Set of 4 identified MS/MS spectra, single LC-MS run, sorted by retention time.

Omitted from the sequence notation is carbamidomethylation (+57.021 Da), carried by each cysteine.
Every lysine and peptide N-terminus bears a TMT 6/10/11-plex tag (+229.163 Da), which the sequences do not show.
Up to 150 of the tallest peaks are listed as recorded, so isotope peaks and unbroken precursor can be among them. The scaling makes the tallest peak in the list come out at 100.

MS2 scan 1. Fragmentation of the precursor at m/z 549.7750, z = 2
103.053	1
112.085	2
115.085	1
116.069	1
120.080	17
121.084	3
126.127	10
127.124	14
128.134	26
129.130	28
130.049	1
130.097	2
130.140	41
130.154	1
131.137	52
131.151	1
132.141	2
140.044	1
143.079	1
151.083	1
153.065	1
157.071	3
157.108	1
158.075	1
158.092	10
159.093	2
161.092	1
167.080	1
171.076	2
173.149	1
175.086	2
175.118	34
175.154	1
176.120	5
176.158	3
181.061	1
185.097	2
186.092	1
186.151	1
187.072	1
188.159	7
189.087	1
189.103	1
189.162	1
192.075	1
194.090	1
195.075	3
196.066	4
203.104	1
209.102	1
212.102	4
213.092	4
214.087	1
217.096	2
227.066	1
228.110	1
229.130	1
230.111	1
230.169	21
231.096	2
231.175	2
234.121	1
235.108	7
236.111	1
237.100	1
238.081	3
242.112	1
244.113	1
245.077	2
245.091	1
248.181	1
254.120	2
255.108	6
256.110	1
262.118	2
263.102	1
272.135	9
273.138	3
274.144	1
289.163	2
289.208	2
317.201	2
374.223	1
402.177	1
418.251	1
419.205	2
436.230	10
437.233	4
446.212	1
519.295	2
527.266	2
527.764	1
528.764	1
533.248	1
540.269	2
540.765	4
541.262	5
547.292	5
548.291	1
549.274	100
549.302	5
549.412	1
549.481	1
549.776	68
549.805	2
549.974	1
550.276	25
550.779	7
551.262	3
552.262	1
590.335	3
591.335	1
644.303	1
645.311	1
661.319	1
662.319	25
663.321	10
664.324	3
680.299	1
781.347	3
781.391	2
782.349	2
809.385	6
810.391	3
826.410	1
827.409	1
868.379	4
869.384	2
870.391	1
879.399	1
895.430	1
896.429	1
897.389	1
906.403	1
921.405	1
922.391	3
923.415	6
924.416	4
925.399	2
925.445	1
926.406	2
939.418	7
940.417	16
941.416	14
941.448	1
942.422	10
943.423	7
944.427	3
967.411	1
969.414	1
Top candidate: STEDFNR isolated at M+1 (0.98)
Modified residues: only the fixed ones | Formula: C43[13C]4H73N12[15N]O17 | Order taken from the database: none
Assignments:
imm(R-NH3) 112.085
imm(F) 120.080
imm(F)+i 121.084
reporter 126.127
reporter 127.124
reporter 128.134
reporter 129.130
reporter 130.140
reporter 131.137
reporter 131.151
reporter+i 132.141
y1-H2O 157.108
y1-NH3 158.092
y1-NH3+i 159.093
y1 175.118
y1+i 176.120
TE-CO internal 203.104
ED-H2O internal 227.066
intact tag 230.169
TE internal 231.096
intact tag+i 231.175
DF-CO internal 235.108
DF-CO internal+i 236.111
ED internal 245.077
FN internal 262.118
DF internal 263.102
y2-NH3 272.135
y2-NH3+i 273.138
y2-NH3+2i 274.144
y2 289.163
a1 289.208
b1 317.201
b2 418.251
y3-NH3 419.205
y3 436.230
y3+i 437.233
a3 519.295
y4-H2O 533.248
precursor-H2O^2 540.269
precursor-NH3^2 540.765
precursor-NH3^2+i 541.262
b3 547.292
b3+i 548.291
precursor^2 549.274
b4-H2O 644.303
b4-H2O+i 645.311
b4 662.319
b4+i 663.321
b4+2i 664.324
y5 680.299
y6 781.347
a5 781.391
y6+i 782.349
b5 809.385
b5+i 810.391
b6-NH3 906.403

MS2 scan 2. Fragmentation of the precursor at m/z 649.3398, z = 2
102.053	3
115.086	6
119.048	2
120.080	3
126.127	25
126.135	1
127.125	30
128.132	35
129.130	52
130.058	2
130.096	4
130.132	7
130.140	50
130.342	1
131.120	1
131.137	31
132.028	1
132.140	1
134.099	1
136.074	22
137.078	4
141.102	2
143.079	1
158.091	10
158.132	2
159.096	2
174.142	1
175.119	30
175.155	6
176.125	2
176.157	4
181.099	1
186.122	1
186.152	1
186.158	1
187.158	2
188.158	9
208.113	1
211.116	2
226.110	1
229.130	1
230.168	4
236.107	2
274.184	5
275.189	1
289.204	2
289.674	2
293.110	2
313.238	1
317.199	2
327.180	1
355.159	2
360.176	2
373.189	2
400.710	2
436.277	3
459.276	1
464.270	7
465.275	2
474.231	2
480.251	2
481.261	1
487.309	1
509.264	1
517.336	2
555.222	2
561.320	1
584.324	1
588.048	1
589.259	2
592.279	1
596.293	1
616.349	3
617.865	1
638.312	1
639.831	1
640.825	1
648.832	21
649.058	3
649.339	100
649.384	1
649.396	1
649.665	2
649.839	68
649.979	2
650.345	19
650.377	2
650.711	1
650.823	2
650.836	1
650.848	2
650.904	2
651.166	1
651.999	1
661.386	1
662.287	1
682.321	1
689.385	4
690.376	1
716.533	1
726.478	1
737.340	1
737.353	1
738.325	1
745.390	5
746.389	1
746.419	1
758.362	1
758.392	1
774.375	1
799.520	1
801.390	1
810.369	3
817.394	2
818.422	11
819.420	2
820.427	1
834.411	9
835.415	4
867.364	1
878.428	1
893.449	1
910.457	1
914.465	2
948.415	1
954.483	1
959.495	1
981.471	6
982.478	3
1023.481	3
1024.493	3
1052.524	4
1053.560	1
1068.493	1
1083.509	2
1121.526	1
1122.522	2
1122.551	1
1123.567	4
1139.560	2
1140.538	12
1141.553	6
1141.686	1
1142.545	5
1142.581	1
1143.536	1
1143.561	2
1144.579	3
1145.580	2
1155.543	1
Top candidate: SLGEEYDVR isolated at M+1 (0.95)
Modified residues: only the fixed ones | Formula: C53[13C]4H90N13[15N]O20 | Order taken from the database: L2-G3, Y6-D7
Assignments:
imm(E) 102.053
reporter 126.127
reporter 126.135
reporter 127.125
reporter 128.132
reporter 129.130
reporter 130.132
reporter 130.140
reporter 131.137
reporter+i 132.140
imm(Y) 136.074
imm(Y)+i 137.078
y1-NH3 158.091
y1 175.119
intact tag 230.168
y2 274.184
y2+i 275.189
a1 289.204
b1 317.199
b3 487.309
b4 616.349
precursor-H2O^2 639.831
precursor^2 648.832
precursor^2+i 649.339
b5 745.390
b5+i 746.389
y6 810.369
b7 1023.481
b7+i 1024.493
b8 1122.551

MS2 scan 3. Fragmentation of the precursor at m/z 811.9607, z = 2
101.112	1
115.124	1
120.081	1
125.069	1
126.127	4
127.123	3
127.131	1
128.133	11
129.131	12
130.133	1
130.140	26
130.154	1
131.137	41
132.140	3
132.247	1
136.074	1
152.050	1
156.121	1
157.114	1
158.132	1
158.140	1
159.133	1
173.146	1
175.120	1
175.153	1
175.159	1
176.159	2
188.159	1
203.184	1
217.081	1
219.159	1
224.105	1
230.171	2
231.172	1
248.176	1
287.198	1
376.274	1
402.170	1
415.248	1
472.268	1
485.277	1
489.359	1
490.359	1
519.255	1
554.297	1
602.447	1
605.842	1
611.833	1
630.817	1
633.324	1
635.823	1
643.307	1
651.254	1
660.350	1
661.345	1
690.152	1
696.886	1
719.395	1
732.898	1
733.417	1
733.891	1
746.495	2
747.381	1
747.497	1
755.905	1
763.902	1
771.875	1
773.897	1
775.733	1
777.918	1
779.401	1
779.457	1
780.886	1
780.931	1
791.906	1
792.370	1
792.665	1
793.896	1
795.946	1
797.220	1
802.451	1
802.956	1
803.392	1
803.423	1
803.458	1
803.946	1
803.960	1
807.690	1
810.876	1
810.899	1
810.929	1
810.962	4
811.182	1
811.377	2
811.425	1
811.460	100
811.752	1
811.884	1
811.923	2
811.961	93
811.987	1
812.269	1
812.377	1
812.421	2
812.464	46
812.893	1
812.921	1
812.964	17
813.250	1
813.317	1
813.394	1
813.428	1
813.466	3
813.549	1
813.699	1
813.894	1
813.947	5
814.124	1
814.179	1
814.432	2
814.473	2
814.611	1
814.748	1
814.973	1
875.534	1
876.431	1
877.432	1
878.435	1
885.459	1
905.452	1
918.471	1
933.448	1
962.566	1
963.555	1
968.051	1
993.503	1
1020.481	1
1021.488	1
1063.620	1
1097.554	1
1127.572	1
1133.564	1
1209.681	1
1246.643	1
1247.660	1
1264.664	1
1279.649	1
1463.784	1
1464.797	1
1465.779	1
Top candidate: GQGSTSEGSLLK isolated at M+1 (0.99)
Modified residues: only the fixed ones | Formula: C63[13C]8H122N16[15N]2O24 | Order taken from the database: G1-Q2
Assignments:
reporter 126.127
reporter 127.123
reporter 127.131
reporter 128.133
reporter 129.131
reporter 130.133
reporter 130.140
reporter 131.137
reporter+i 132.140
intact tag 230.171
intact tag+i 231.172
y1 376.274
b2 415.248
b3 472.268
y2 489.359
y2+i 490.359
y3 602.447
b5 660.350
y5 746.495
b6 747.381
y5+i 747.497
precursor-H2O^2 802.451
precursor-H2O^2+i 802.956
precursor-H2O^2+2i 803.458
precursor-H2O^2+3i 803.960
precursor^2 811.460
y6 875.534
b7 876.431
b7+i 877.432
b7+2i 878.435
a8 905.452
b8 933.448
y7 962.566
b9 1020.481
b9+i 1021.488
y8 1063.620
b10 1133.564
b11 1246.643

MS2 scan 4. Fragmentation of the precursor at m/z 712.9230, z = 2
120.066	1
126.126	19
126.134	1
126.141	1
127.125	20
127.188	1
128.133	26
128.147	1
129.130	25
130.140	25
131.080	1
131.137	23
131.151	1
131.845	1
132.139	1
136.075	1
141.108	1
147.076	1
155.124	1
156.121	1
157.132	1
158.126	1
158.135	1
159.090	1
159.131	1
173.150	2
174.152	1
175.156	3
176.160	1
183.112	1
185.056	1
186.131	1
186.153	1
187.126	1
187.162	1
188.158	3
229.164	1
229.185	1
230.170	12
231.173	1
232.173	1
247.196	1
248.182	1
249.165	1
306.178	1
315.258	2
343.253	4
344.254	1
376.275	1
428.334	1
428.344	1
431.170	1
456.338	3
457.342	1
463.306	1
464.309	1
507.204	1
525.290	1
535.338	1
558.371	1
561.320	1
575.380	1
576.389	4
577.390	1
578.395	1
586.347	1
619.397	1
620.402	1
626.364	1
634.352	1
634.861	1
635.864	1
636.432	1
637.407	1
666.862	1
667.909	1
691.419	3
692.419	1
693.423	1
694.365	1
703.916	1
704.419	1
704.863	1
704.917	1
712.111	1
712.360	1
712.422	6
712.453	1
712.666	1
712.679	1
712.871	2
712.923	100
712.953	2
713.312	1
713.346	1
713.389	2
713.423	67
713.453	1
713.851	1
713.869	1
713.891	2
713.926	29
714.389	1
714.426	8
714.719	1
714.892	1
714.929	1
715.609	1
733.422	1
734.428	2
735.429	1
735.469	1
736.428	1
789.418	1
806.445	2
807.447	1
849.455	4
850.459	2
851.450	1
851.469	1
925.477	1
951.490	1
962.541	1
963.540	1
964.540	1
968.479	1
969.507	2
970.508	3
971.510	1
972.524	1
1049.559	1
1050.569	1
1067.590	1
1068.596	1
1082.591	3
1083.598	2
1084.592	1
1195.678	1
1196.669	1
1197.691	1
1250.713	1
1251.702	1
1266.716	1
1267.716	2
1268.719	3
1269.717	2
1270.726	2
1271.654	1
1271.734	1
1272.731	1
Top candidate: IIYDDLSK (0.99)
Modified residues: only the fixed ones | Formula: C60[13C]8H111N11[15N]2O19 | Order taken from the database: none
Assignments:
reporter 126.126
reporter 126.134
reporter 127.125
reporter 128.133
reporter 129.130
reporter 130.140
reporter 131.137
reporter 131.151
reporter+i 132.139
imm(Y) 136.075
intact tag 230.170
intact tag+i 231.173
a1 315.258
b1 343.253
b1+i 344.254
y1 376.275
a2 428.344
b2 456.338
b2+i 457.342
y2 463.306
y2+i 464.309
IYDD internal 507.204
y3 576.389
y3+i 577.390
y3+2i 578.395
b3 619.397
b3+i 620.402
y4 691.419
y4+i 692.419
y4+2i 693.423
precursor-H2O^2 703.916
precursor-H2O^2+i 704.419
precursor-H2O^2+2i 704.917
precursor^2 712.923
b4 734.428
b4+i 735.429
b4+2i 736.428
y5-NH3 789.418
y5 806.445
y5+i 807.447
b5 849.455
b5+i 850.459
b5+2i 851.469
y6-H2O 951.490
b6 962.541
b6+i 963.540
b6+2i 964.540
y6 969.507
y6+i 970.508
y6+2i 971.510
b7 1049.559
b7+i 1050.569
y7 1082.591
y7+i 1083.598
y7+2i 1084.592

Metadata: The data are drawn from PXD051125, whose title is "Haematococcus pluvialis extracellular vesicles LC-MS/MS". Sample details: organism: Haematococcus pluvialis; material: extracellular vesicles from culture medium; treatment: high light (350 µmol/m2/s) and sodium acetate (45 mM) stress; extract: exosome protein extraction kit, tryptic peptides; method: TMT labelling, HPLC fractionation, LC-MS/MS. The digest was prepared with trypsin.